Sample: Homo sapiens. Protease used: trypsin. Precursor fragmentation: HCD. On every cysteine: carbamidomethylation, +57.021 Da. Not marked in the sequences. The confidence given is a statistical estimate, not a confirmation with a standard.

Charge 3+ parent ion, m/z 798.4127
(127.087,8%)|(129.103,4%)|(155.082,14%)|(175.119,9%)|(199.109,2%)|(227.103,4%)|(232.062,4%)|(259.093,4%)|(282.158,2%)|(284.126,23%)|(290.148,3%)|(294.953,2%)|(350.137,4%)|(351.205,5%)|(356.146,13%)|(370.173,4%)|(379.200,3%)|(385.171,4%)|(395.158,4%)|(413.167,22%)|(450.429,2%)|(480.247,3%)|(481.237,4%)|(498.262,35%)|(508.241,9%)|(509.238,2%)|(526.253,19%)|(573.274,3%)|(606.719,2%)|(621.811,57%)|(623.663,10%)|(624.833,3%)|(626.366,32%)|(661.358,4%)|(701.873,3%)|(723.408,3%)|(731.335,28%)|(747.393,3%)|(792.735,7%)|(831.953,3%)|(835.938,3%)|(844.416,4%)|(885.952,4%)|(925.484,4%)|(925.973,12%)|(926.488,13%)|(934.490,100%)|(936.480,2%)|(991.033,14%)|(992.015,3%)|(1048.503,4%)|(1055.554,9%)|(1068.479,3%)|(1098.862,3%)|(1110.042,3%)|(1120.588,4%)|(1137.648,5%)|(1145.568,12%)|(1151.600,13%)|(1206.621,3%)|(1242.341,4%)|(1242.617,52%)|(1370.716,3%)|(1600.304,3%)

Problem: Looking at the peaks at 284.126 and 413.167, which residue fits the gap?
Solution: The residue matching the gap of 129.041 is glutamate (E), residue mass 129.043.

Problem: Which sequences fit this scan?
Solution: GPEELPTGNKKPPGFLPTNEDR
Confidence: 0.99

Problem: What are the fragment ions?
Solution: y1 175.12, y2 290.15, y6 731.34, y7 844.42, y9 1048.50, y10 1145.57, y11 1242.62, y11++ 621.81, y12 1370.72, y16++ 885.95, y17++ 934.49, y18++ 991.03, y19++ 1055.55, b2 155.08, b3 284.13, b4 413.17, b5 526.25, b11 1151.60, b12++ 624.83, b14++ 701.87, b16++ 831.95, b21++ 1110.04, y17-H2O++ 925.48, y17-NH3++ 925.97, b4-H2O 395.16, b5-H2O 508.24, a2 127.09, a4 385.17, p-NH3+++ 792.74, int(PT) 199.11, int(PE) 227.10, int(EE) 259.09, int(PEE) 356.15, int(PTGN) 370.17, int(PTGNKK) 626.37

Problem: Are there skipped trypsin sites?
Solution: The sequence shows 1: after K10.

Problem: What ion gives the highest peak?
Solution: The signal at m/z 934.490 is annotated y17++: the last 17 residues (PTGNKKPPGFLPTNEDR), charge 2+.

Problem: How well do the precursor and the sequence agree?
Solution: Taking 798.4080 as the calculated m/z, the error equals +5.8 ppm.

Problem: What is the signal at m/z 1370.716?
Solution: m/z 1370.716 is due to y12, that is, the last 12 residues (KPPGFLPTNEDR), charge 1+.